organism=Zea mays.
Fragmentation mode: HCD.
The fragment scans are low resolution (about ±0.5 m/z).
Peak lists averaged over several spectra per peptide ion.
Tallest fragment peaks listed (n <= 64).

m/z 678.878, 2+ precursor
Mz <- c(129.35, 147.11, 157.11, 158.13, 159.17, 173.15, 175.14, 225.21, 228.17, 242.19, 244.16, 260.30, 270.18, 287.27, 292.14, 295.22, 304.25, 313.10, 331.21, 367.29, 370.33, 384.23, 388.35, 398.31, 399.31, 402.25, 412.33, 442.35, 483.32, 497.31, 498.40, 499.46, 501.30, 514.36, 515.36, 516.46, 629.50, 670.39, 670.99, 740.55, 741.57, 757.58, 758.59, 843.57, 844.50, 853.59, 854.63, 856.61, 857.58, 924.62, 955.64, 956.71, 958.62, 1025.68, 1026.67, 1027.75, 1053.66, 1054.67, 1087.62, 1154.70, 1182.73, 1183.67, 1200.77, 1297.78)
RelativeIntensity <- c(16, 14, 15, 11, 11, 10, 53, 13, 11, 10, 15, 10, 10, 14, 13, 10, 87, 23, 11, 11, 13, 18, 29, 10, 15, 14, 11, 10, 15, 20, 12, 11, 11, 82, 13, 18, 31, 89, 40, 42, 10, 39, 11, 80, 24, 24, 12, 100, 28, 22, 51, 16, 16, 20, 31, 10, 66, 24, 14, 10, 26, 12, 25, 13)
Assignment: RLEDLLLAEER
Confidence: 99%
Other possibilities: none found
Mods: none
Explained intensity: 46%
Cleavages seen: 9 of 10
Order not shown by the fragments: none
Interpreted peaks:
| m/z | ion |
|---|---|
| 157.11 | y1-H2O |
| 175.14 | y1 |
| 242.19 | a2 |
| 270.18 | b2 |
| 304.25 | y2 |
| 399.31 | b3 |
| 497.31 | b4-NH3 |
| 514.36 | b4 |
| 515.36 | b4 isotope |
| 740.55 | b6 |
| 741.57 | b6 isotope |
| 843.57 | y7 |
| 844.50 | y7 isotope |
| 853.59 | b7 |
| 854.63 | b7 isotope |
| 924.62 | b8 |
| 958.62 | y8 |
| 1025.68 | a9 |
| 1053.66 | b9 |
| 1054.67 | b9 isotope |
| 1087.62 | y9 |
| 1154.70 | a10 |
| 1182.73 | b10 |
| 1200.77 | y10 |